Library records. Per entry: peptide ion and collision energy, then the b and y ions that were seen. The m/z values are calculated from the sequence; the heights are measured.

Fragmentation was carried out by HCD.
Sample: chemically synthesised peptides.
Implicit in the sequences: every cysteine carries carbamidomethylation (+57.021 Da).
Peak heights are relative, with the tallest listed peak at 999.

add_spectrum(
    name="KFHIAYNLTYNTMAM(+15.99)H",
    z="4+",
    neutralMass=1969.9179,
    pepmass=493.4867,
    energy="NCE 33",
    mz=[156.08, 374.15, 494.27, 437.73, 413.23, 505.19, 303.11, 544.80, 874.46, 606.24, 526.31, 597.35, 299.18, 380.71, 720.28, 760.41, 987.54, 263.66, 253.10, 276.17, 626.33, 1088.59, 303.62, 683.35, 883.34, 363.53, 187.58, 360.64],
    intensity=[999, 401, 323, 314, 209, 203, 160, 99, 95, 81, 80, 74, 58, 53, 49, 44, 39, 31, 28, 27, 21, 21, 21, 17, 14, 13, 7, 6],
    ann=["y1", "y3", "b8(2+)", "b7(2+)", "b3", "y4", "y2", "b9(2+)", "b7", "y5", "b4", "b5", "b5(2+)", "b6(2+)", "y6", "b6", "b8", "b4(2+)", "y4(2+)", "b2", "b10(2+)", "b9", "y5(2+)", "b11(2+)", "y7", "b9(3+)", "y3(2+)", "y6(2+)"]
)

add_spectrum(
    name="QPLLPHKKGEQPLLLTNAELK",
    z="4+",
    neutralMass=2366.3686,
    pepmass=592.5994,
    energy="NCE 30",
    mz=[675.37, 788.45, 901.54, 574.32, 564.83, 260.20, 460.28, 556.34, 677.39, 790.47, 451.27, 394.73, 147.11, 389.24, 338.19, 1128.65, 733.93, 1014.62, 339.20, 1111.67, 628.86, 639.37, 226.12],
    intensity=[999, 879, 767, 365, 268, 183, 141, 141, 128, 97, 75, 72, 70, 65, 46, 45, 41, 38, 31, 30, 23, 21, 16],
    ann=["y6", "y7", "y8", "y5", "b10(2+)", "y2", "y4", "y10(2+)", "b12(2+)", "b14(2+)", "y8(2+)", "y7(2+)", "y1", "y3", "y6(2+)", "b10", "b13(2+)", "y9", "b3", "y10", "b11(2+)", "y17(3+)", "b2"]
)

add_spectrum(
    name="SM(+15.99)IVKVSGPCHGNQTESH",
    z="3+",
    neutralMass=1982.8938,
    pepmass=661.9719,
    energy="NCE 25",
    mz=[875.42, 818.88, 871.40, 156.08, 914.92, 705.30, 606.80, 235.07, 243.11, 769.34, 655.76, 772.32, 348.16, 447.23, 473.20],
    intensity=[999, 952, 788, 695, 616, 550, 523, 318, 307, 281, 258, 231, 189, 171, 150],
    ann=["y16(2+)", "y15(2+)", "b16(2+)", "y1", "b17(2+)", "y13(2+)", "b11(2+)", "b2", "y2", "y14(2+)", "y12(2+)", "y7", "b3", "b4", "y4"]
)

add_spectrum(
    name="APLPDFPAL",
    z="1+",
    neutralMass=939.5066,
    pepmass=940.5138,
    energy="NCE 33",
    mz=[300.19, 169.10, 659.34, 447.26, 641.33, 282.18, 494.26, 772.42, 379.23, 203.14, 809.42, 738.38, 869.48, 562.29, 132.10],
    intensity=[999, 485, 423, 331, 264, 207, 152, 47, 47, 46, 24, 22, 17, 6, 5],
    ann=["y3", "b2", "y6", "y4", "b6", "b3", "b5", "y7", "b4", "y2", "b8", "b7", "y8", "y5", "y1"]
)

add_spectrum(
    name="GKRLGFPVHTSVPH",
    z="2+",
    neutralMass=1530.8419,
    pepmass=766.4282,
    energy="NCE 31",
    mz=[253.13, 1279.73, 156.08, 640.37, 590.83, 496.79, 855.52, 547.32, 688.89, 992.58, 659.40, 677.34, 352.20, 1093.63, 439.23, 1180.66, 873.46, 540.28, 342.22],
    intensity=[999, 524, 253, 155, 117, 88, 81, 59, 59, 54, 48, 33, 29, 26, 26, 25, 24, 23, 20],
    ann=["y2", "b12", "y1", "b12(2+)", "b11(2+)", "b9(2+)", "b8", "b10(2+)", "b13(2+)", "b9", "b6", "y6", "y3", "b10", "y4", "b11", "y8", "y5", "b3"]
)

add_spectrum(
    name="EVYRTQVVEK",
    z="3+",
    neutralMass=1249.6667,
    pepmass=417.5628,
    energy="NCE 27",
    mz=[511.79, 430.25, 474.29, 375.22, 276.16, 147.11, 561.32, 876.46, 703.40, 229.12, 602.35, 188.12, 237.65, 777.39, 548.28, 352.20, 975.53, 438.73, 301.68],
    intensity=[999, 427, 356, 329, 206, 198, 71, 63, 62, 55, 27, 23, 19, 8, 7, 6, 5, 5, 4],
    ann=["y8(2+)", "y7(2+)", "y4", "y3", "y2", "y1", "y9(2+)", "b7", "y6", "b2", "y5", "y3(2+)", "y4(2+)", "b6", "b4", "y6(2+)", "b8", "b7(2+)", "y5(2+)"]
)

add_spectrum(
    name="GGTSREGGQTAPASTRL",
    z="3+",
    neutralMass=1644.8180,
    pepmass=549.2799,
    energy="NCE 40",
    mz=[644.37, 547.32, 322.69, 476.28, 830.38, 702.32, 715.41, 459.23, 931.42, 588.27, 816.46, 1002.46, 216.10, 115.05, 389.25, 466.22, 288.20, 415.69, 715.87, 132.10, 323.15, 766.39, 358.21],
    intensity=[999, 272, 186, 171, 118, 81, 57, 47, 45, 37, 36, 31, 26, 24, 24, 16, 13, 11, 8, 8, 5, 5, 4],
    ann=["y6", "y5", "y6(2+)", "y4", "b9", "b8", "y7", "b5", "b10", "b6", "y8", "b11", "b3", "b2", "y3", "b10(2+)", "y2", "b9(2+)", "y14(2+)", "y1", "b7(2+)", "y15(2+)", "y7(2+)"]
)